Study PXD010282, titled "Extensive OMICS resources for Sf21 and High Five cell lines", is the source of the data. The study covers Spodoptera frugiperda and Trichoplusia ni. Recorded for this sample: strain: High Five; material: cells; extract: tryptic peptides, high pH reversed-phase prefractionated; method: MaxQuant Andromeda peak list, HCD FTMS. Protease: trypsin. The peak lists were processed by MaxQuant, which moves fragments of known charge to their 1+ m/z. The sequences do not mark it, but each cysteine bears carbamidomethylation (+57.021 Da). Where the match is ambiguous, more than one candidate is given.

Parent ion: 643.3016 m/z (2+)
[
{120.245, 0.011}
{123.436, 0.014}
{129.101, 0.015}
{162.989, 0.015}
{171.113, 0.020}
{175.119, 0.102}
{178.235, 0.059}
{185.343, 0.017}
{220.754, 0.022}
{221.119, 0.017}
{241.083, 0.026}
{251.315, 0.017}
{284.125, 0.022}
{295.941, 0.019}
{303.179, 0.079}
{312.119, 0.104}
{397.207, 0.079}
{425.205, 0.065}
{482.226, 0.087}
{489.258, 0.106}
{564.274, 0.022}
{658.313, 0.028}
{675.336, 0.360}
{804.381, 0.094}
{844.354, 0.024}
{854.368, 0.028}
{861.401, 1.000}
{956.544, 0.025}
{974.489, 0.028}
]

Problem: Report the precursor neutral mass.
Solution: With 1.00728 as the proton mass, (m/z − 1.00728) × 2 = 1284.589 Da.

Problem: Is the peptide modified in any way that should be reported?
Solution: Yes. Modification(s): cyclisation to pyroglutamate on the N-terminus.

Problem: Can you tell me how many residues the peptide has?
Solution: 10 residues in total.

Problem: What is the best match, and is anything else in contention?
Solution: [Gln->pyro-Glu]-QEALGEWWQR (0.99)

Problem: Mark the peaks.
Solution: 175.119 is y1 | 303.179 is y2 | 489.258 is y3 | 675.336 is y4 | 804.381 is y5 | 861.401 is y6 | 974.489 is y7 | 241.083 is b2 | 312.119 is b3 | 425.205 is b4 | 482.226 is b5 | 658.313 is y4-NH3 | 284.125 is a3 | 397.207 is a4 | 171.113 is internal-LG

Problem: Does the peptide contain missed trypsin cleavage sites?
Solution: No, none.

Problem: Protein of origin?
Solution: Spectrin beta chain, non-erythrocytic 1 (LOC118278469, A0A9R0E5Y1, Spodoptera frugiperda), residues 1936 to 1945; number of other genes with the same peptide: 1.